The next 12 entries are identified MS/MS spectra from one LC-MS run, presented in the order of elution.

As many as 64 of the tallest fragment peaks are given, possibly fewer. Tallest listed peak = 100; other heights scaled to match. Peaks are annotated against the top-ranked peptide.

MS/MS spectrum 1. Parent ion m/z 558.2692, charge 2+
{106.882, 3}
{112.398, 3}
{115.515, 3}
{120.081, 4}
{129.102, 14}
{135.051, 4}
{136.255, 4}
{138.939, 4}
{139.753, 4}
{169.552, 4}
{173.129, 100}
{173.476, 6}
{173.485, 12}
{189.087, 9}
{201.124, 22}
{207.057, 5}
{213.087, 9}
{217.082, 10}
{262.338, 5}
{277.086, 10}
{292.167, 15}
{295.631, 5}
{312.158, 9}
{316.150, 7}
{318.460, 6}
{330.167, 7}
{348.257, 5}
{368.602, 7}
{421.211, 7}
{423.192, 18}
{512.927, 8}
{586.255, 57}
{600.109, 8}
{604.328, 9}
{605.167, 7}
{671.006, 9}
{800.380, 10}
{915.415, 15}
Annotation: 173.129 -> a2 | 189.087 -> internal DT-28 | 201.124 -> b2 | 217.082 -> internal DT | 277.086 -> y2-18 | 292.167 -> internal YK | 312.158 -> internal LDT-18 | 316.150 -> b3 | 330.167 -> internal LDT | 421.211 -> internal YKE | 423.192 -> y3 | 586.255 -> y4 | 800.380 -> y6 | 915.415 -> y7
Candidates:
1. SLDTIYKEM[Oxidation], 99%
Monoisotopic mass: 1114.5216 Da | Protein match: Coiled-coil domain-containing protein 90B, mitochondrial (CCDC90B, Q9GZT6)

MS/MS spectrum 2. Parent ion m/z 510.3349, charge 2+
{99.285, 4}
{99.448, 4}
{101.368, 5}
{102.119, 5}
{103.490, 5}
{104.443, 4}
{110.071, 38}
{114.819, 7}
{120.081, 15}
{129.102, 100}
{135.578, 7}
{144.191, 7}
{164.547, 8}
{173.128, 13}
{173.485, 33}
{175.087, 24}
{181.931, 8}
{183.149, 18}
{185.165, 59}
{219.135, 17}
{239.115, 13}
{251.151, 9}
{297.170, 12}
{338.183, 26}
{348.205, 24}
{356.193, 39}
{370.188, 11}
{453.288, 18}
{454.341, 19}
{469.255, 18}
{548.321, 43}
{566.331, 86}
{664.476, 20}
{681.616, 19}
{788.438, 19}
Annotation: 110.071 -> immonium H | 219.135 -> y2 | 338.183 -> y3-18 | 348.205 -> internal PLH | 356.193 -> y3 | 454.341 -> b4 | 548.321 -> y5-18 | 566.331 -> y5 | 664.476 -> b6
Candidates:
1. KVLIPLHTV, 90%
Monoisotopic mass: 1018.6539 Da | Protein match: Serine/threonine-protein phosphatase 2A 56 kDa regulatory subunit epsilon isoform (PPP2R5E, Q16537)

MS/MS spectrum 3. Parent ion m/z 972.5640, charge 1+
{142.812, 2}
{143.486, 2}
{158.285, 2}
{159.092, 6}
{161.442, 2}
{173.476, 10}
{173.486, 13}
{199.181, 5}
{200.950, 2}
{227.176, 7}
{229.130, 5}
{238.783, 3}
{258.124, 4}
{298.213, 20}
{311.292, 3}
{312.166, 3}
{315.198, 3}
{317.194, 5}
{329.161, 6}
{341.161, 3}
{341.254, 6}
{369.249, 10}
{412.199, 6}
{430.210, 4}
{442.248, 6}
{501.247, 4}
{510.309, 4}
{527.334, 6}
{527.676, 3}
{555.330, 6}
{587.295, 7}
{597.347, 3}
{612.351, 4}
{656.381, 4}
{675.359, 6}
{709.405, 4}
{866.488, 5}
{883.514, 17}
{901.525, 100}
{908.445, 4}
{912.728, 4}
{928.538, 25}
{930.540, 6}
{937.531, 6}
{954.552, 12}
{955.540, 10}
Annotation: 159.092 -> immonium W | 199.181 -> a2 | 227.176 -> b2 | 298.213 -> b3 | 317.194 -> y3 | 329.161 -> internal AAW | 341.254 -> a4 | 369.249 -> b4 | 430.210 -> internal AAWT | 442.248 -> internal LAAW | 527.334 -> a5 | 555.330 -> b5 | 587.295 -> y5-17 | 656.381 -> b6 | 675.359 -> y6 | 709.405 -> b7-18 | 866.488 -> b8-17 | 883.514 -> b8 | 954.552 -> prec-18 | 955.540 -> prec-17
Candidates:
1. LLAAWTARA, 99%
Monoisotopic mass: 971.5553 Da | Protein match: Amyloid-beta precursor protein (APP, P05067)

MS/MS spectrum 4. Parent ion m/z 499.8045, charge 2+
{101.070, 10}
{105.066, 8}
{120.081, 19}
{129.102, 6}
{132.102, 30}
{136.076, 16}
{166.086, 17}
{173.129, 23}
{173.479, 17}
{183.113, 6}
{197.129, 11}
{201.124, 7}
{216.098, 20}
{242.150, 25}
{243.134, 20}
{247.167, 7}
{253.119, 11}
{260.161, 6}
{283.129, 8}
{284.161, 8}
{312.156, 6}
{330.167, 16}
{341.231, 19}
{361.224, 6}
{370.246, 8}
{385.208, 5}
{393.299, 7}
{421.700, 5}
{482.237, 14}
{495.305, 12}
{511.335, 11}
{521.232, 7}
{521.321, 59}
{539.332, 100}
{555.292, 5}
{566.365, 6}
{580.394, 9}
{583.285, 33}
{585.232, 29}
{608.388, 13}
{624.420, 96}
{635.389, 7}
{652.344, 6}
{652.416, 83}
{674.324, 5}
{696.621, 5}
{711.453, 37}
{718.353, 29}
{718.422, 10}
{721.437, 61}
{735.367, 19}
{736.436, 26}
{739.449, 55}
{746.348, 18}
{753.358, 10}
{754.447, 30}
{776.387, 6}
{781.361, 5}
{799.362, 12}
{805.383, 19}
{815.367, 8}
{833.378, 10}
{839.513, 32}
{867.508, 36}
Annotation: 101.070 -> immonium Q | 132.102 -> y1 | 242.150 -> y2-18 | 243.134 -> y2-17 | 260.161 -> y2 | 330.167 -> y3-17 | 341.231 -> b3 | 361.224 -> b7-18^2 | 511.335 -> a5 | 521.321 -> b5-18 | 539.332 -> b5 | 624.420 -> a6 | 635.389 -> b6-17 | 652.416 -> b6 | 711.453 -> a7 | 721.437 -> b7-18 | 739.449 -> b7 | 839.513 -> a8 | 867.508 -> b8
Candidates:
1. RLAPTLSQL, 99%
Monoisotopic mass: 997.5920 Da | Protein match: Activating signal cointegrator 1 complex subunit 2 (ASCC2, Q9H1I8)

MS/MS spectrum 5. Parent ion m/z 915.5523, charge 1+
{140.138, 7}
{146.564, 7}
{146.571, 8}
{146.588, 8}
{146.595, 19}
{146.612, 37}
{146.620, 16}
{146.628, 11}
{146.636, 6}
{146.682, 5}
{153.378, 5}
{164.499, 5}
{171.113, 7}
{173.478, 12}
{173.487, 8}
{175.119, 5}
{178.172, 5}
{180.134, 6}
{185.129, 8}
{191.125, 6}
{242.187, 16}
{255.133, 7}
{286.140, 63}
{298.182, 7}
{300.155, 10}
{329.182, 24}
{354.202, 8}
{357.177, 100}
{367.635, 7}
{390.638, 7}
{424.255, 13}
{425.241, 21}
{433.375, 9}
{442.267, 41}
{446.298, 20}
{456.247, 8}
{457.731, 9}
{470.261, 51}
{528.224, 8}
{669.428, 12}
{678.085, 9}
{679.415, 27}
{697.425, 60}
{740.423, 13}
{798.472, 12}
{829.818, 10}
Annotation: 171.113 -> b2 | 185.129 -> internal AL | 242.187 -> internal LK | 286.140 -> b3 | 300.155 -> internal LDA | 329.182 -> a4 | 357.177 -> b4 | 442.267 -> a5 | 446.298 -> y4 | 470.261 -> b5 | 669.428 -> a7 | 679.415 -> b7-18 | 697.425 -> b7 | 798.472 -> b8
Candidates:
1. GLDALKVTV, 98%
Monoisotopic mass: 914.5437 Da | Protein match: Hexokinase-2 (HK2, P52789)

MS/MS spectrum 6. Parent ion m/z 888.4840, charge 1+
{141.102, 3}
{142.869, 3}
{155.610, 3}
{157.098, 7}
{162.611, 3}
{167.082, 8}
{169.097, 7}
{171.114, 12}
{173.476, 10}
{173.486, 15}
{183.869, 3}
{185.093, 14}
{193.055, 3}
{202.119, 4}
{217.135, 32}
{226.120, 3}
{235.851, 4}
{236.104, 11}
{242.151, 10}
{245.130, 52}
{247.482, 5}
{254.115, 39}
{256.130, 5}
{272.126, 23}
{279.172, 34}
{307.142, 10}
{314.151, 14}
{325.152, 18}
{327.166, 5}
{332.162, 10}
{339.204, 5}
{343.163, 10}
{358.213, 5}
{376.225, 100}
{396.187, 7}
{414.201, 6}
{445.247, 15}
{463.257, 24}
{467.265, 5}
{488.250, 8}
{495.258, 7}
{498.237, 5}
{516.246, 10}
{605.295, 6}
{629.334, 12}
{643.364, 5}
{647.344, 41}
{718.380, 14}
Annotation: 141.102 -> internal AP-28 | 157.098 -> internal PS-28 | 167.082 -> internal PS-18 | 169.097 -> internal AP | 171.114 -> b2 | 185.093 -> internal PS | 217.135 -> internal PF-28 | 242.151 -> b3 | 245.130 -> internal PF | 254.115 -> internal PSS-18 | 256.130 -> internal APS | 272.126 -> internal PSS | 279.172 -> y2 | 314.151 -> internal SPF-18 | 332.162 -> internal SPF | 339.204 -> b4 | 343.163 -> internal APSS | 358.213 -> y3-18 | 376.225 -> y3 | 445.247 -> y4-18 | 463.257 -> y4 | 495.258 -> b6-18 | 516.246 -> internal PSSPF | 629.334 -> y6-18 | 647.344 -> y6 | 718.380 -> y7
Candidates:
1. AVAPSSPFL, 99%
Monoisotopic mass: 887.4753 Da | Protein match: RAB6A-GEF complex partner protein 2 (RGP1, Q92546)

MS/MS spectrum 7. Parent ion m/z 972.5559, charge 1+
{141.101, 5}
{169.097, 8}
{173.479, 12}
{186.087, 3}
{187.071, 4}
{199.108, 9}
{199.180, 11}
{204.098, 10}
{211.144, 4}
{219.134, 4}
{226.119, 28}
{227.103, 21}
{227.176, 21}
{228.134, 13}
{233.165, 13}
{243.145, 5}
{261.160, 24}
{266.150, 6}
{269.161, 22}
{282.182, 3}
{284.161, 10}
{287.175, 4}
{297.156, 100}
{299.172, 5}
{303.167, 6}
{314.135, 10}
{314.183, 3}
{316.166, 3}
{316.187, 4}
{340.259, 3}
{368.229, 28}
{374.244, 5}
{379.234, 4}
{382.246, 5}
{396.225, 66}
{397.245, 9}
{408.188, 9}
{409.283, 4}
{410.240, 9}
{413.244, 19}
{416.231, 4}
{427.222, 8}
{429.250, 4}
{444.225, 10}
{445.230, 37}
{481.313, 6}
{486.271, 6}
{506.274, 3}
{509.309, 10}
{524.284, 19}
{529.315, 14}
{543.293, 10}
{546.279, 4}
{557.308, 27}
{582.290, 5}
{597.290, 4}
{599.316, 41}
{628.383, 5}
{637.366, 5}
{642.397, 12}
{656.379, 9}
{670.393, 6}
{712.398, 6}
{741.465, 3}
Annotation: 186.087 -> y2-18 | 204.098 -> y2 | 233.165 -> a2 | 261.160 -> b2 | 303.167 -> y3 | 374.244 -> b3 | 582.290 -> y7-17 | 599.316 -> y7 | 642.397 -> a7 | 670.393 -> b7 | 712.398 -> y8
Candidates:
1. FLLPAGAVQG, 90%
Monoisotopic mass: 971.5440 Da | Protein match: Peroxiredoxin-4 (PRDX4, Q13162)

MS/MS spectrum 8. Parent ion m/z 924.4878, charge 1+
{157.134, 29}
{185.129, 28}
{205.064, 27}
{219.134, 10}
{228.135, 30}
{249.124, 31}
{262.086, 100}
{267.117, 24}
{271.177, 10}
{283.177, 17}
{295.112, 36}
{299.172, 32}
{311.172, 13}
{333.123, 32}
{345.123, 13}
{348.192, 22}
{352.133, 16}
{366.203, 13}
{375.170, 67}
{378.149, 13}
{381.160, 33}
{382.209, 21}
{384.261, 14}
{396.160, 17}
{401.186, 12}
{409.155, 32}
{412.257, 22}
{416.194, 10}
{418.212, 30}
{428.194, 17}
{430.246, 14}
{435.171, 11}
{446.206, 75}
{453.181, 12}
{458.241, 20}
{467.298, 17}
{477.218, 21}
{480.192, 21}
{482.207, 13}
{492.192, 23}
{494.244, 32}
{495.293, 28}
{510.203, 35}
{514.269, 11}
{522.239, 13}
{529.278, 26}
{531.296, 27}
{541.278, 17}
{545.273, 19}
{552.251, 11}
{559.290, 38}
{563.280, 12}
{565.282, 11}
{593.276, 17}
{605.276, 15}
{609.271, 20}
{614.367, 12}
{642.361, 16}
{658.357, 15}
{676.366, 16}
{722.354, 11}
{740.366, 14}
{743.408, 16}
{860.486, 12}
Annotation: 157.134 -> a2 | 185.129 -> b2 | 219.134 -> y2 | 348.192 -> y3-18 | 366.203 -> y3 | 384.261 -> a5 | 412.257 -> b5 | 495.293 -> b6-64 | 531.296 -> a6 | 541.278 -> b6-18 | 552.251 -> y5-18 | 559.290 -> b6 | 563.280 -> y6-64 | 609.271 -> y6-18 | 642.361 -> b7-64 | 676.366 -> y7-64 | 722.354 -> y7-18 | 740.366 -> y7 | 743.408 -> b8-64 | 860.486 -> prec-64
Candidates:
1. AIIGGM[Oxidation]FTV, 90%
Monoisotopic mass: 923.4786 Da | Protein match: Endoplasmic reticulum-Golgi intermediate compartment protein 3 (ERGIC3, Q9Y282)

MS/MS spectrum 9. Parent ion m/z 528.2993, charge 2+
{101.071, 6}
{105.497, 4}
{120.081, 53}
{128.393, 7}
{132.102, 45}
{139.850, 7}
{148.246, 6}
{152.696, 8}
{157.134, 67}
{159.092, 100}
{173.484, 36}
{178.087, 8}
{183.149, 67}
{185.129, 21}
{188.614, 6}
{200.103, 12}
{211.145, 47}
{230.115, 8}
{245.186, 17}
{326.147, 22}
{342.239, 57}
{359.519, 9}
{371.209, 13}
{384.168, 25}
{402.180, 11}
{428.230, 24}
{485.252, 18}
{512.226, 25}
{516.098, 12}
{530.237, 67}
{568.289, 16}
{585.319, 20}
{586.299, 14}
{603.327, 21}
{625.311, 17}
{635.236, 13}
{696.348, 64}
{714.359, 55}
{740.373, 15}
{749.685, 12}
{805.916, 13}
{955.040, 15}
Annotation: 101.071 -> immonium Q | 132.102 -> y1 | 157.134 -> a2 | 159.092 -> immonium W | 183.149 -> internal PL-28 | 185.129 -> b2 | 211.145 -> internal PL | 230.115 -> internal TQ | 245.186 -> y2 | 342.239 -> y3 | 371.209 -> b3 | 402.180 -> internal WGGT | 428.230 -> b4 | 485.252 -> b5 | 568.289 -> b6-18 | 586.299 -> b6 | 696.348 -> b7-18 | 714.359 -> b7
Candidates:
1. ALWGGTQPLL, 99%
Monoisotopic mass: 1054.5811 Da | Protein match: Transmembrane protein 234 (TMEM234, Q8WY98)

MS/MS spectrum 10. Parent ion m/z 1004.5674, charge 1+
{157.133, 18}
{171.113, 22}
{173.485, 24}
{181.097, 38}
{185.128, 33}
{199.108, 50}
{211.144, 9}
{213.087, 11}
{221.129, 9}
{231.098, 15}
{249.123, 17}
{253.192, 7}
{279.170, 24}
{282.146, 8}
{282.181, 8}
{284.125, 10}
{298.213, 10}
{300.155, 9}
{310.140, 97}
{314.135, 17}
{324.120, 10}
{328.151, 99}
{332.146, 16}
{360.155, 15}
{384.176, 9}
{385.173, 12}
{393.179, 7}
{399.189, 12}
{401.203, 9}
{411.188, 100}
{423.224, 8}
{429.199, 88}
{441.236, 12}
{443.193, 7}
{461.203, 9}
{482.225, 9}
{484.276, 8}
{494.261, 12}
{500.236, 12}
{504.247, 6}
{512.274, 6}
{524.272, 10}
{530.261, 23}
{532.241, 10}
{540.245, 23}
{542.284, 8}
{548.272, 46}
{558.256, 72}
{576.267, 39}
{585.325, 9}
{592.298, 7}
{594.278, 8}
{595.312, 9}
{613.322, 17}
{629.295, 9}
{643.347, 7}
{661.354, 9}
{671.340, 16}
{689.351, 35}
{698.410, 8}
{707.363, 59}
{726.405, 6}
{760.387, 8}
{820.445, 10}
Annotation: 157.133 -> a2 | 185.128 -> b2 | 279.170 -> y2 | 298.213 -> b3 | 592.298 -> y5-18 | 689.351 -> y6-18 | 698.410 -> a7 | 707.363 -> y6 | 726.405 -> b7 | 820.445 -> y7
Candidates:
1. ALLPTETFI, 90%
Monoisotopic mass: 1003.5590 Da | Protein match: HEAT repeat-containing protein 1 (HEATR1, Q9H583)

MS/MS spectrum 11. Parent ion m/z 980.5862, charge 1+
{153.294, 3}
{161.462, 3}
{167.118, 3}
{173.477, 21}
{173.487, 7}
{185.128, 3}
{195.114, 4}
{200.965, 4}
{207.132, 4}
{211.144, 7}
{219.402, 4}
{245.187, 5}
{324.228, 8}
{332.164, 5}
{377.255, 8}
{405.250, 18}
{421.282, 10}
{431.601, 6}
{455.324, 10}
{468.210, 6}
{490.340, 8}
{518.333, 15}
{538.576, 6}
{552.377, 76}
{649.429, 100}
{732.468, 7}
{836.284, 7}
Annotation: 167.118 -> internal PP-28 | 185.128 -> b2 | 195.114 -> internal PP | 211.144 -> internal PL | 245.187 -> y2 | 324.228 -> internal PLL | 332.164 -> b3 | 405.250 -> internal PPPL | 421.282 -> internal PPLL | 455.324 -> y4 | 518.333 -> internal PPPLL | 552.377 -> y5 | 649.429 -> y6 | 732.468 -> y7-64
Candidates:
1. ALM[Oxidation]PPPLLL, 99%
Monoisotopic mass: 979.5776 Da | Protein match: Transmembrane protein 59-like (TMEM59L, Q9UK28)

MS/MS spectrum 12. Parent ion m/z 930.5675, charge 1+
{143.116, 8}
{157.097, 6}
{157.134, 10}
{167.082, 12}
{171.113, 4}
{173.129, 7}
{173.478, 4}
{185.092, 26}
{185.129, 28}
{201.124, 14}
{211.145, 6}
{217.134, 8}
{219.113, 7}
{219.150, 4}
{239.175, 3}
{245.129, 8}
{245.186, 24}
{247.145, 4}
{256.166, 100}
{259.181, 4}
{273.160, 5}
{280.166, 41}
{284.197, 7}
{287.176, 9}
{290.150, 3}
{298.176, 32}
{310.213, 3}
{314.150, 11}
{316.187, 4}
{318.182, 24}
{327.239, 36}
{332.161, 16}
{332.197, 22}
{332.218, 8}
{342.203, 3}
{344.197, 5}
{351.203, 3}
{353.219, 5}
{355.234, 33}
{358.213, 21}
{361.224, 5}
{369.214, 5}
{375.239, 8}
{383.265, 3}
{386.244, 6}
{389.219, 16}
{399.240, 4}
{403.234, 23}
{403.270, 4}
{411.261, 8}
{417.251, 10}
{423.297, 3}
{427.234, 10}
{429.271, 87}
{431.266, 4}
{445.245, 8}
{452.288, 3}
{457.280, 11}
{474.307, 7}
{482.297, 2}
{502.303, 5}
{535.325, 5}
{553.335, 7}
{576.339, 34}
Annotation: 157.134 -> a2 | 185.129 -> b2 | 245.186 -> y2 | 256.166 -> b3 | 280.166 -> internal PSL-18 | 284.197 -> internal LAV | 298.176 -> internal PSL | 314.150 -> internal FPS-18 | 318.182 -> internal AVF | 327.239 -> a4 | 332.161 -> internal FPS | 332.218 -> y3 | 344.197 -> internal VFP | 355.234 -> b4 | 411.261 -> y4-18 | 429.271 -> y4 | 431.266 -> internal LAVF | 445.245 -> internal FPSL | 474.307 -> a5 | 502.303 -> b5 | 576.339 -> y5
Candidates:
1. ALAVFPSLL, 99%
Monoisotopic mass: 929.5586 Da | Protein match: Importin subunit alpha-1 (KPNA2, P52292)

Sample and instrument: This one is from Homo sapiens. Sample conditions: run type: fraction series; strain: SK-N-MC expressing HLA-A*02:01; material: cells; health: Ewing sarcoma; treatment: untreated; extract: HLA class I peptides (bb7.2 immunoprecipitation); fraction: 1. Was there a digestion step? No, the peptides were measured without protease treatment. Spectra from Orbitrap Fusion.